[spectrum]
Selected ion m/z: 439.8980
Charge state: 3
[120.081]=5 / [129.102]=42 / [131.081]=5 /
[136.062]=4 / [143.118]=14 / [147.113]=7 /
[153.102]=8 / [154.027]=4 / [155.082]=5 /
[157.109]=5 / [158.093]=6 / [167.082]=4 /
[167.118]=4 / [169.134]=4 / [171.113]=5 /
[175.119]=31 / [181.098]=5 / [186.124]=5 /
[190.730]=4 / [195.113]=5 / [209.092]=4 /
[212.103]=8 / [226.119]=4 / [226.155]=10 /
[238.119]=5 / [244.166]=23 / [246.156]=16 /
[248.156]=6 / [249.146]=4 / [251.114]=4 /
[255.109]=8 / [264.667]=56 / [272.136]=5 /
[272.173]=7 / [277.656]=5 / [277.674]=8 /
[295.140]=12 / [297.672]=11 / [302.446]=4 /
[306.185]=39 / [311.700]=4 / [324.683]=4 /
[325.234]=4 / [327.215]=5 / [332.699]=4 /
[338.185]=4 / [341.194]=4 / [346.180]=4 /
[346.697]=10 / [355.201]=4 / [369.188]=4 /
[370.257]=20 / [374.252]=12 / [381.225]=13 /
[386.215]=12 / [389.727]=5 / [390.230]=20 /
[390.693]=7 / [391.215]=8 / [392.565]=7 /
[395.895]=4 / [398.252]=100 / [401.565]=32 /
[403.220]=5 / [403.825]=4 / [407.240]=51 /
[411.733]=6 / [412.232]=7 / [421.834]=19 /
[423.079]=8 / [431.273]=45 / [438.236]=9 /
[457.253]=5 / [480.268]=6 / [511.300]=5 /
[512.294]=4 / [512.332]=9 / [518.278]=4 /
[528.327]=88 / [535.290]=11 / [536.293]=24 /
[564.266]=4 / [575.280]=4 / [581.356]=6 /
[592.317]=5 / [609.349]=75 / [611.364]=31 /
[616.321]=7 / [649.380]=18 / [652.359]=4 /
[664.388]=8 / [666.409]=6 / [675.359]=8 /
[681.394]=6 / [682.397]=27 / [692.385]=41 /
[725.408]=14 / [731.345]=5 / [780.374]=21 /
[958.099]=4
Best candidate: RGLAPNT(ph)PGKAR
ID confidence: secure
PTMs: phosphorylation on T7
Calculated monoisotopic mass: 1316.6714 Da
Precursor error: +0.6 ppm
Explained intensity: 55%
Bond coverage: 9 of 11
Measured neutral mass: 1316.672 Da
Order not fixed by the main ion series: R1-L3
Matched peaks:
143.118,internal GL-CO
155.082,internal PG
157.109,y1-H2O
158.093,y1-NH3
171.113,internal GL
175.119,y1
186.124,internal GK
212.103,internal PN
246.156,y2
248.156,b5²⁺
264.667,y5²⁺
306.185,y6-H3PO4²⁺
327.215,b3
346.697,b7-H3PO4²⁺
370.257,a4
374.252,y3
381.225,b4-NH3
398.252,b4
407.240,precursor-H3PO4³⁺
411.733,y8-H3PO4²⁺
431.273,y4
511.300,y5-NH3
528.327,y5
581.356,a6
592.317,b6-NH3
609.349,b6
611.364,y6-H3PO4
692.385,b7-H3PO4
725.408,y7-H3PO4

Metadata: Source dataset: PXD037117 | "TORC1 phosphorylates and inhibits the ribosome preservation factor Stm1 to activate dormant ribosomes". The study's record names Saccharomyces cerevisiae and Homo sapiens. Sample conditions: extract: phosphopeptides (Fe(III)-IMAC enrichment). The data come from Orbitrap Fusion Lumos.